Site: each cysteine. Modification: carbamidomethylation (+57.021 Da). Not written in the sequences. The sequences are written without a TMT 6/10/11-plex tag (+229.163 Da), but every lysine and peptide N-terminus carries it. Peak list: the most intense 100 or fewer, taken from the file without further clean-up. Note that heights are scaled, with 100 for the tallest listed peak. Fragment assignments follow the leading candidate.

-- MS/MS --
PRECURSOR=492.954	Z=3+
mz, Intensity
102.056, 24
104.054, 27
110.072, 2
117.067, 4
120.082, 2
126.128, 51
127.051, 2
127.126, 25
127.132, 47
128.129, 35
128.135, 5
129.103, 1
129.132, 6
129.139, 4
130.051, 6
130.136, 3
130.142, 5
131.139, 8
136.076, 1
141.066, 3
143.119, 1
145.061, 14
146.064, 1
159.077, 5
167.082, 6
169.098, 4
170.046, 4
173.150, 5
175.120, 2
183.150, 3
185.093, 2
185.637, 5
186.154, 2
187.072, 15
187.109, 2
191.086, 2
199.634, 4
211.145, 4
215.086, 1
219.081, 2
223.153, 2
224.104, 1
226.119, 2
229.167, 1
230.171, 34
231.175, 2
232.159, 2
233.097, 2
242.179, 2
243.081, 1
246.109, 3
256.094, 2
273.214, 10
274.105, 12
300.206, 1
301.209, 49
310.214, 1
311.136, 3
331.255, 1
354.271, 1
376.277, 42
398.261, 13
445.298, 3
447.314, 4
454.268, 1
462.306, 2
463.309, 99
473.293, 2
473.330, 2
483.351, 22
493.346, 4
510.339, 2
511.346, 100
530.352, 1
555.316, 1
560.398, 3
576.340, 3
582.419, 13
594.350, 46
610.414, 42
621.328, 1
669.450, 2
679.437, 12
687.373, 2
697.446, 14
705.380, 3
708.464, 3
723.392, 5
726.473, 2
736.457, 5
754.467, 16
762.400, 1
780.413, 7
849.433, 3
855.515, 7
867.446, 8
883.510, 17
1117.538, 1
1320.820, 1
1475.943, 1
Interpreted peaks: 376.28 y1, 463.31 y2, 232.16 y2^2, 594.35 y3, 723.39 y4, 780.41 y5, 867.45 y6, 301.21 b1, 398.26 b2, 511.35 b3, 610.41 b4, 697.45 b5, 754.47 b6, 883.51 b7, 445.30 y2-H2O, 223.15 y2-H2O^2, 576.34 y3-H2O, 705.38 y4-H2O, 762.40 y5-H2O, 849.43 y6-H2O, 679.44 b5-H2O, 736.46 b6-H2O, 273.21 a1, 483.35 a3, 582.42 a4, 669.45 a5, 726.47 a6, 855.52 a7, 117.07 int. SG-CO, 127.05 int. SG-H2O, 145.06 int. SG, 159.08 int. GE-CO, 169.10 int. VS-H2O, 183.15 int. PL-CO, 187.07 int. GE, 187.11 int. VS, 191.09 int. MS-CO, 211.15 int. PL, 219.08 int. MS, 256.09 int. SGE-H2O, 274.11 int. SGE, 310.21 int. PLV, 454.27 int. PLVSG, 102.06 imm. E, 104.05 imm. M, 230.17 intact tag, 126.13 reporter ion, 127.13 reporter ion, 127.13 reporter ion, 128.13 reporter ion, 128.14 reporter ion, 129.13 reporter ion, 129.14 reporter ion, 130.14 reporter ion, 130.14 reporter ion, 131.14 reporter ion, 146.06 int. SG 13C, 231.18 intact tag 13C
Best candidate: APLVSGEMSK 99%
Species: Cupriavidus necator; Precursor neutral mass: 1475.840 Da; Order taken from the database: none

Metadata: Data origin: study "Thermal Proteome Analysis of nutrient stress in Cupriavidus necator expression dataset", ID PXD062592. The sample was taken from Cupriavidus necator H16. The sample: strain: H16; material: cells. Digestion: trypsin. Note that the instrument was Q Exactive. Fragment peaks have been charge-reduced to 1+ wherever their charge could be determined.